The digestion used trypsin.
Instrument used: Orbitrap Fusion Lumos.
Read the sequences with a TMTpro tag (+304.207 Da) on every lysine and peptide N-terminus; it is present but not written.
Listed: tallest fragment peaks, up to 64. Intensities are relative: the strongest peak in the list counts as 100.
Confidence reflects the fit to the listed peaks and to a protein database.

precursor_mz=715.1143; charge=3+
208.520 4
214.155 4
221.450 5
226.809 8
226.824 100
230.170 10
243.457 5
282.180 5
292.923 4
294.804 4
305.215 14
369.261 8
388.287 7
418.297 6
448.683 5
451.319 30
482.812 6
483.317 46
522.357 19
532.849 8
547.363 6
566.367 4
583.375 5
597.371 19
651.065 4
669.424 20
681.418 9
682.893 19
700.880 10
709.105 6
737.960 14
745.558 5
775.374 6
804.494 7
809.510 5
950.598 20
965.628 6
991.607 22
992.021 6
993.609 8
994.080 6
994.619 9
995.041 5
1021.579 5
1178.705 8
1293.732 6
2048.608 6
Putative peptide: KLN[+0.9840]VEPALFAK [0.99]
Modifications: deamidation on N3; Theoretical neutral mass: 2142.3234 Da; Precursor mass error: -1.1 ppm; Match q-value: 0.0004; Taxon: Bdellovibrio bacteriovorus
Peaks accounted for: {"internal PAL": 282.18, "whole tag": 305.22, "b1(2+)": 369.26, "y1": 451.32, "b3(2+)": 483.32, "y2": 522.36, "b4(2+)": 532.85, "b5(2+)": 597.37, "y3": 669.42, "b7(2+)": 681.42, "precursor-18(3+)": 709.11, "b8(2+)": 737.96, "y6": 950.60, "b3": 965.63, "y8": 1178.71, "y9": 1293.73}